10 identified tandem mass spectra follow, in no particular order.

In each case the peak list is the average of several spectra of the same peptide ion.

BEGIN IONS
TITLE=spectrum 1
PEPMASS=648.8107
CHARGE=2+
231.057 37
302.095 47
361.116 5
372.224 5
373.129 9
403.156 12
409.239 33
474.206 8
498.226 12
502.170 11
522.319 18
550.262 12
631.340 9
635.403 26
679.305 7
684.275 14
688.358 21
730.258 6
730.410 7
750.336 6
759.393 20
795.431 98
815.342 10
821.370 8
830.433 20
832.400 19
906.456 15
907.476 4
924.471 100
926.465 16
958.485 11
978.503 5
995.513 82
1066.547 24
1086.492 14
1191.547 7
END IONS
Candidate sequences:
  DDAAEC(cam)LLYVK | near certain
Identified fragments: y_3 = 409.239, y_4 = 522.319, y_5 = 635.403, y_6 = 795.431, y_7 = 924.471, y_8 = 995.513, y_9 = 1066.547, b_2 = 231.057, b_3 = 302.095, b_4 = 373.129, b_5 = 502.170, y_7-H2O = 906.456, internal-AEC(cam) = 361.116, internal-EC(cam)L = 403.156, internal-C(cam)LLY = 550.262

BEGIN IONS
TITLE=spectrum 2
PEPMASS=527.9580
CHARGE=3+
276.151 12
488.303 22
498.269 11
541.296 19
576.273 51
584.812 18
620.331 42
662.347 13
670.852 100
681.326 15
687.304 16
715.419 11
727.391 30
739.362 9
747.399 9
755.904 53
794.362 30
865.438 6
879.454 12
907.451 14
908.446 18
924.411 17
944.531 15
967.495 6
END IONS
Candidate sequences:
  AGLTASHTQQVLVEK | near certain
Identified fragments: y_2 = 276.151, y_4 = 488.303, y_6 = 715.419, y_8 = 944.531, y_9 2+ = 541.296, y_10 2+ = 584.812, y_11 2+ = 620.331, y_12 2+ = 670.852, y_13 2+ = 727.391, y_14 2+ = 755.904, b_8 = 739.362

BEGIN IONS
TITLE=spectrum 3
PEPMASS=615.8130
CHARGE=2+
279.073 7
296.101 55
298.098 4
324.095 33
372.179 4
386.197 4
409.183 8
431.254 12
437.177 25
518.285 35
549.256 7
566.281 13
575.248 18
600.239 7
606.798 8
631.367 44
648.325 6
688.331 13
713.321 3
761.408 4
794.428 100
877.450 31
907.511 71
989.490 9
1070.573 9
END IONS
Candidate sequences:
  C(cam)YIYLSGQVK | near certain
Identified fragments: y_4 = 431.254, y_5 = 518.285, y_6 = 631.367, y_7 = 794.428, y_8 = 907.511, y_9 = 1070.573, b_2 = 324.095, b_3 = 437.177, b_4 = 600.239, b_5 = 713.321, a_2 = 296.101, a_3 = 409.183, parent-H2O 2+ = 606.798, internal-SGQV = 372.179, internal-LSGQ = 386.197

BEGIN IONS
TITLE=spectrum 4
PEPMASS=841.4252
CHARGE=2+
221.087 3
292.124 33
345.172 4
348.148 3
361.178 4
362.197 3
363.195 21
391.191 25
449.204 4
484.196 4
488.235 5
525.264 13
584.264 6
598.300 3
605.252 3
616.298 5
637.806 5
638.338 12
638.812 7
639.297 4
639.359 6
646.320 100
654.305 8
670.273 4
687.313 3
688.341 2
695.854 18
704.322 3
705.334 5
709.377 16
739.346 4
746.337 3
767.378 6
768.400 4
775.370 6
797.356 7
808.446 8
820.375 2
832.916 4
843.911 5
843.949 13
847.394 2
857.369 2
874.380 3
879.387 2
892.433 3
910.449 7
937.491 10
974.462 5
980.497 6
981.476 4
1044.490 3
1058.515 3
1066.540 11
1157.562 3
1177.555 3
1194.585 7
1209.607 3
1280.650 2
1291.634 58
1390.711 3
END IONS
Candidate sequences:
  AGYVPQEEVAIYQSK | near certain
Identified fragments: y_3 = 362.197, y_4 = 525.264, y_5 = 638.338, y_6 = 709.377, y_7 = 808.446, y_8 = 937.491, y_9 = 1066.540, y_10 = 1194.585, y_11 = 1291.634, y_11 2+ = 646.320, y_12 = 1390.711, y_12 2+ = 695.854, b_3 = 292.124, b_4 = 391.191, b_5 = 488.235, b_6 = 616.298, b_8 = 874.380, b_10 = 1044.490, b_11 = 1157.562, y_3-NH3 = 345.172, y_10-NH3 = 1177.555, y_11-NH3 2+ = 637.806, b_6-H2O = 598.300, b_8-NH3 = 857.369, a_4 = 363.195, internal-GY = 221.087, internal-PQEE = 484.196, internal-PQEEVA = 654.305

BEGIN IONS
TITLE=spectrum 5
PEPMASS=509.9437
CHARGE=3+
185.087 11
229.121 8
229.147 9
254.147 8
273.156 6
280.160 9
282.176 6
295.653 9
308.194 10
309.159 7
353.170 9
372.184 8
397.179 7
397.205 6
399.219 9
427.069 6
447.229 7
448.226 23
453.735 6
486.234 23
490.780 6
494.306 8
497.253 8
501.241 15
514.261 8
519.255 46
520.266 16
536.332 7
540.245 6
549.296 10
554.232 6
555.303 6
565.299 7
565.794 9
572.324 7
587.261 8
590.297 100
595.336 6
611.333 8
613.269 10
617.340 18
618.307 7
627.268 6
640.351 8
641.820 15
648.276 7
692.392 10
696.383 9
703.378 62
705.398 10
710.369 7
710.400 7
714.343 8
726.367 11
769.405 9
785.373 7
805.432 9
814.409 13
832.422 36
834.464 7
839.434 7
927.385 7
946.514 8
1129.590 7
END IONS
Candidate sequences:
  ADLVSPLELAASWR | very likely
Identified fragments: y_3 = 448.226, y_4 = 519.255, y_5 = 590.297, y_5 2+ = 295.653, y_6 = 703.378, y_7 = 832.422, y_10 = 1129.590, y_10 2+ = 565.299, b_4 = 399.219, b_7 = 696.383, y_7-H2O = 814.409, internal-SP = 185.087, internal-PLELAA = 595.336, y_4 13C = 520.266, y_10 2+ 13C = 565.794

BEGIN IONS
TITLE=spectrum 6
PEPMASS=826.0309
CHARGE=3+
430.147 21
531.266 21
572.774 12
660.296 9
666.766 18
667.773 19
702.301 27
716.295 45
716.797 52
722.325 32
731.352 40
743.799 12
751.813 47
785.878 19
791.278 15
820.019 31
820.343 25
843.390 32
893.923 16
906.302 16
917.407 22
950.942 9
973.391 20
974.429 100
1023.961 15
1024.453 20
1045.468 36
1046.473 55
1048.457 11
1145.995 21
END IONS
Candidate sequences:
  ADGDAM(ox)DVDKPSNVAGGEAEPGTEK | very likely
Identified fragments: y_5 = 531.266, y_7 = 731.352, y_9 = 917.407, y_10 = 974.429, y_11 = 1045.468, y_12 2+ = 572.774, y_16 2+ = 785.878, y_17 2+ = 843.390, y_20 2+ = 1023.961, b_5 = 430.147, b_8 = 791.278, b_9 = 906.302, b_13 2+ = 666.766, b_14 2+ = 716.295, b_15 2+ = 751.813, b_20 2+ = 973.391, parent-H2O 3+ = 820.019, parent-NH3 3+ = 820.343, b_14 2+ 13C = 716.797, y_20 2+ 13C = 1024.453

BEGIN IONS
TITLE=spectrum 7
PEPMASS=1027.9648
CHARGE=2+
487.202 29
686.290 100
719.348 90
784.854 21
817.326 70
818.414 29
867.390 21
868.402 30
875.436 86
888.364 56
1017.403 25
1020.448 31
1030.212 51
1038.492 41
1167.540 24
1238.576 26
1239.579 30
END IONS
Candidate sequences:
  DELEQAMAEYGVGDEASIK | very likely
Identified fragments: y_7 = 719.348, y_8 = 818.414, y_9 = 875.436, y_10 = 1038.492, y_11 = 1167.540, y_12 = 1238.576, y_15 2+ = 784.854, b_4 = 487.202, b_6 = 686.290, b_7 = 817.326, b_8 = 888.364, b_9 = 1017.403, y_12 13C = 1239.579

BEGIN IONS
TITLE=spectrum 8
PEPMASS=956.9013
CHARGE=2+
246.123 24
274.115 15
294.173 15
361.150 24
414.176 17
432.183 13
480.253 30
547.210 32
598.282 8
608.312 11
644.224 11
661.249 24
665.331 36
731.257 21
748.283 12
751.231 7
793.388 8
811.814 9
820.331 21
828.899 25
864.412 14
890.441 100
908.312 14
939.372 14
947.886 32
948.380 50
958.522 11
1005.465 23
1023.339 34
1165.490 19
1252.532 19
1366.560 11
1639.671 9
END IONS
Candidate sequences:
  C(cam)LSADNSC(cam)DPQGQWFK | near certain
Identified fragments: y_2 = 294.173, y_3 = 480.253, y_4 = 608.312, y_5 = 665.331, y_6 = 793.388, y_7 = 890.441, y_8 = 1005.465, y_9 = 1165.490, y_10 = 1252.532, y_11 = 1366.560, y_14 = 1639.671, y_14 2+ = 820.331, b_2 = 274.115, b_3 = 361.150, b_4 = 432.183, b_5 = 547.210, b_6 = 661.249, b_7 = 748.283, b_8 = 908.312, b_9 = 1023.339, y_14-NH3 2+ = 811.814, b_4-H2O = 414.176, b_6-NH3 = 644.224, b_7-NH3 = 731.257, a_2 = 246.123, parent-H2O 2+ = 947.886, parent-NH3 2+ = 948.380

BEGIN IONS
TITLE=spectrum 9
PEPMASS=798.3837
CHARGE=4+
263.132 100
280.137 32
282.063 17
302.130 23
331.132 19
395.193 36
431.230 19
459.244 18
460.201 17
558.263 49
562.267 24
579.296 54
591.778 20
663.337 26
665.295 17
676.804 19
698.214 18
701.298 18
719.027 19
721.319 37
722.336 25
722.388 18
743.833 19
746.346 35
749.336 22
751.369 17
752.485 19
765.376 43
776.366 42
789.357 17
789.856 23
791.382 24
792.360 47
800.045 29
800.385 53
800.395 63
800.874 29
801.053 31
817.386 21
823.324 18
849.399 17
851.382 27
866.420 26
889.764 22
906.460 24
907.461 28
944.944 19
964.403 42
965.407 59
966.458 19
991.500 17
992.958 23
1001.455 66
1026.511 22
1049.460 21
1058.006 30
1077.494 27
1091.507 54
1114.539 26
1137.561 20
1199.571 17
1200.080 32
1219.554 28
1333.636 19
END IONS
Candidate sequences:
  AHALWWQASEQGNEHAALLIGDAYYYGR | very likely
Identified fragments: y_3 = 395.193, y_4 = 558.263, y_5 = 721.319, y_6 = 792.360, y_8 = 964.403, y_9 = 1077.494, y_26 4+ = 746.346, b_3 = 280.137, b_5 = 579.296, b_6 = 765.376, b_22 2+ = 1200.080, b_22 3+ = 800.385

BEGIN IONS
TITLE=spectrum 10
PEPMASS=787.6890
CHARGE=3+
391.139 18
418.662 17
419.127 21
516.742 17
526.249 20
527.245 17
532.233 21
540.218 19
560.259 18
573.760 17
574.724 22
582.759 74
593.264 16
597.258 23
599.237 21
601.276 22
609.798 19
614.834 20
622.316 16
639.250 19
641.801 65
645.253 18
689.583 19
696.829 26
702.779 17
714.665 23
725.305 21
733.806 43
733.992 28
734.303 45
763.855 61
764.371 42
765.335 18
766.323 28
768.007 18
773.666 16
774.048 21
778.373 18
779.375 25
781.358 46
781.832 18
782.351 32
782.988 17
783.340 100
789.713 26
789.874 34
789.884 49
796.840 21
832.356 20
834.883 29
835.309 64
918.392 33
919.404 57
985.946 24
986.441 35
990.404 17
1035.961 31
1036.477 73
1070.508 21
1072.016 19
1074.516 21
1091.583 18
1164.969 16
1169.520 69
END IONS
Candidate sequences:
  C(cam)MVSGHYPFLGDTLQETYDK | very likely
Identified fragments: y_4 = 526.249, y_6 = 783.340, y_10 = 1169.520, y_11 2+ = 641.801, y_13 2+ = 763.855, y_17 2+ = 985.946, b_3 = 391.139, b_7 = 835.309, b_9 2+ = 540.218, b_16 2+ = 918.392, y_6-H2O = 765.335, y_6-NH3 = 766.323, y_17 2+ 13C = 986.441

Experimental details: This sample is of Zea mays origin. Spectra were acquired by CID fragmentation.